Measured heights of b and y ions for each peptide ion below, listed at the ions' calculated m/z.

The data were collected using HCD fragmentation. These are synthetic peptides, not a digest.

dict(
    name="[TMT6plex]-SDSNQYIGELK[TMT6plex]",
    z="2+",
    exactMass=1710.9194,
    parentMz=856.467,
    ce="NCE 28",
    mz=[317.202,376.276,432.229,489.360,519.261,618.402,633.304,675.424,761.363,788.508,924.426,951.571,1037.510,1079.630,1094.532,1223.574,1280.705,1336.658,1395.732],
    abundance=[19,73,100,63,14,12,16,85,34,40,43,23,42,10,8,30,36,17,7],
    ann=["b(1)","y(1)","b(2)","y(2)","b(3)","y(3)","b(4)","y(4)","b(5)","y(5)","b(6)","y(6)","b(7)","y(7)","b(8)","b(9)","y(9)","b(10)","y(10)"]
)

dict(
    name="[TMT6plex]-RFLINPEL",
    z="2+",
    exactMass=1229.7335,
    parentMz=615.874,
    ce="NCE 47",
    mz=[132.102,358.197,380.258,386.271,437.279,485.805,533.340,646.424,698.408,759.508,873.551],
    abundance=[29,26,35,78,100,26,45,78,7,41,90],
    ann=["y(1)","y(3)","b(4)++","b(1)","b(5)++","b(6)++","b(2)","b(3)","y(6)","b(4)","b(5)"]
)

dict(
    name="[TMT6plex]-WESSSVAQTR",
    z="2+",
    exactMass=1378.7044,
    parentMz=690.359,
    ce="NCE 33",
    mz=[175.119,276.167,404.225,416.250,475.262,545.292,574.331,632.324,661.363,719.356,748.395,806.388,835.427,905.457,964.469,976.494,1104.552,1205.600],
    abundance=[100,17,9,86,18,89,11,22,17,21,26,54,87,56,85,52,25,17],
    ann=["y(1)","y(2)","y(3)","b(1)","y(4)","b(2)","y(5)","b(3)","y(6)","b(4)","y(7)","b(5)","y(8)","b(6)","y(9)","b(7)","b(8)","b(9)"]
)

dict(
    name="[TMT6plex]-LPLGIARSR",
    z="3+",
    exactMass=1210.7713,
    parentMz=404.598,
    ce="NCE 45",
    mz=[175.119,245.148,262.151,330.201,343.254,386.743,435.269,440.307,489.289,553.391,610.413,659.395,772.479,869.532],
    abundance=[17,1,10,2,100,4,9,4,2,5,8,5,3,1],
    ann=["y(1)","y(4)++","y(2)","y(6)++","b(1)","y(7)++","y(8)++","b(2)","y(4)","b(3)","b(4)","y(6)","y(7)","y(8)"]
)

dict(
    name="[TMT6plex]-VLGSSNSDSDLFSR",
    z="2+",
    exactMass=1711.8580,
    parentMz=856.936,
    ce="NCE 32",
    mz=[175.119,262.151,329.239,409.219,442.323,499.344,522.303,586.376,637.330,673.408,724.362,787.451,839.389,874.483,926.421,989.510,1040.464,1076.542,1127.496,1191.569,1214.528,1271.550,1304.653,1384.634,1451.722,1538.754],
    abundance=[26,8,91,8,43,17,100,15,4,9,67,10,6,4,5,32,4,3,7,42,7,28,8,37,4,5],
    ann=["y(1)","y(2)","b(1)","y(3)","b(2)","b(3)","y(4)","b(4)","y(5)","b(5)","y(6)","b(6)","y(7)","b(7)","y(8)","b(8)","y(9)","b(9)","y(10)","b(10)","y(11)","y(12)","b(11)","y(13)","b(12)","b(13)"]
)

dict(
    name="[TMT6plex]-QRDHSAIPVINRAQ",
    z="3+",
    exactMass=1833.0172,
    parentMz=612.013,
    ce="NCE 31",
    mz=[315.182,399.235,427.228,462.746,519.288,601.342,603.341,617.349,700.410,797.463,1037.569,1205.675],
    abundance=[36,36,14,57,93,21,7,21,7,100,14,7],
    ann=["b(3)++","y(7)++","b(5)++","b(6)++","b(7)++","y(5)","y(11)++","b(9)++","y(6)","y(7)","b(7)","y(11)"]
)

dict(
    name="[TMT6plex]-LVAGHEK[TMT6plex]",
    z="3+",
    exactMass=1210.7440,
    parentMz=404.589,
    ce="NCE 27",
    mz=[321.692,343.254,350.203,354.224,376.276,385.722,418.745,442.323,505.318,513.360,570.381],
    abundance=[44,7,9,53,62,4,31,12,100,13,92],
    ann=["y(3)++","b(1)","y(4)++","b(5)++","y(1)","y(5)++","b(6)++","b(2)","y(2)","b(3)","b(4)"]
)

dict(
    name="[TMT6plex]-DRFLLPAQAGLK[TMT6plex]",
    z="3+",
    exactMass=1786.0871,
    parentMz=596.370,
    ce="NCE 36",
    mz=[245.184,251.153,273.694,324.687,345.197,373.242,376.276,381.229,437.771,457.287,486.297,489.360,501.298,513.829,521.816,546.381,585.845,617.418,621.364,648.367,649.875,706.417,721.956,745.477,761.451,816.514,874.535,913.567,971.588,1026.651,1042.625,1170.683,1241.720,1286.803,1298.742,1411.826],
    abundance=[4,19,1,11,9,4,82,29,46,15,46,24,4,2,43,100,85,81,23,2,22,6,6,21,11,45,28,23,1,3,15,5,2,1,3,2],
    ann=["y(2)++","b(2)++","y(3)++","b(3)++","b(1)","y(5)++","y(1)","b(4)++","b(5)++","y(7)++","b(6)++","y(2)","b(2)","y(8)++","b(7)++","y(3)","b(8)++","y(4)","b(9)++","b(3)","b(10)++","b(11)++","y(11)++","y(5)","b(4)","y(6)","b(5)","y(7)","b(6)","y(8)","b(7)","b(8)","b(9)","y(10)","b(10)","b(11)"]
)

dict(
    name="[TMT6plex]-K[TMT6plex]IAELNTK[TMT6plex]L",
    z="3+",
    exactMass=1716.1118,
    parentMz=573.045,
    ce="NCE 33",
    mz=[132.102,294.218,350.760,386.278,450.800,489.360,507.342,564.363,587.428,590.407,614.887,704.450,817.534,900.592,946.577,1013.676,1017.614,1127.719,1130.698],
    abundance=[1,18,27,43,100,20,56,50,7,27,15,37,27,6,14,3,11,4,4],
    ann=["y(1)","b(1)++","b(2)++","b(3)++","b(4)++","y(2)","b(5)++","b(6)++","b(1)","y(3)","b(7)++","y(4)","y(5)","b(4)","y(6)","b(5)","y(7)","b(6)","y(8)"]
)

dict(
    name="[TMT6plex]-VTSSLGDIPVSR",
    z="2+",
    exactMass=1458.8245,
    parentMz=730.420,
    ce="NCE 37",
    mz=[175.119,262.151,329.239,361.219,430.286,458.272,517.318,571.356,604.350,686.383,717.434,743.405,774.456,856.489,889.483,943.521,1002.567,1030.553,1099.620,1131.600,1198.688],
    abundance=[20,4,27,1,10,21,6,100,13,2,7,5,4,4,82,5,16,9,1,24,2],
    ann=["y(1)","y(2)","b(1)","y(3)","b(2)","y(4)","b(3)","y(5)","b(4)","y(6)","b(5)","y(7)","b(6)","y(8)","b(7)","y(9)","b(8)","y(10)","b(9)","y(11)","b(10)"]
)

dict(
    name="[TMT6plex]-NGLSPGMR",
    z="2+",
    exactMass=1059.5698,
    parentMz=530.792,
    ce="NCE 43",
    mz=[175.119,306.159,344.213,363.181,401.235,460.234,514.319,547.266,601.351,660.350,698.403,717.371,755.425],
    abundance=[100,5,30,4,52,36,59,12,63,5,3,15,33],
    ann=["y(1)","y(2)","b(1)","y(3)","b(2)","y(4)","b(3)","y(5)","b(4)","y(6)","b(5)","y(7)","b(6)"]
)

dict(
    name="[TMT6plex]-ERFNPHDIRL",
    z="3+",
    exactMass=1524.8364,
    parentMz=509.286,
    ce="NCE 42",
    mz=[132.102,258.161,258.661,288.203,327.190,359.213,375.716,388.716,401.287,437.243,505.772,506.272,515.314,516.314,563.286,619.828,653.373,662.382,750.426,776.425,864.469,873.478],
    abundance=[3,10,3,100,8,5,4,14,67,14,12,8,3,11,81,4,7,4,9,5,2,2],
    ann=["y(1)","b(2)++","y(4)++","y(2)","y(5)++","b(1)","y(6)++","b(4)++","y(3)","b(5)++","b(6)++","y(8)++","b(2)","y(4)","b(7)++","b(8)++","y(5)","b(3)","y(6)","b(4)","y(7)","b(5)"]
)

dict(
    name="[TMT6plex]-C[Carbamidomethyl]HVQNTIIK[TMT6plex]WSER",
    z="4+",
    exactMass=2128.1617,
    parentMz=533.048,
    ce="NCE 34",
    mz=[175.119,264.134,313.668,377.697,390.201,434.718,467.769,485.242,518.306,524.311,527.260,577.273,580.853,626.328,631.377,688.398,752.428],
    abundance=[26,37,16,26,11,16,16,11,11,37,100,5,26,26,32,79,42],
    ann=["y(1)","b(2)++","b(3)++","b(4)++","b(1)","b(5)++","y(5)++","b(6)++","b(9)+++","y(6)++","b(2)","y(4)","y(7)++","b(3)","y(8)++","y(9)++","y(10)++"]
)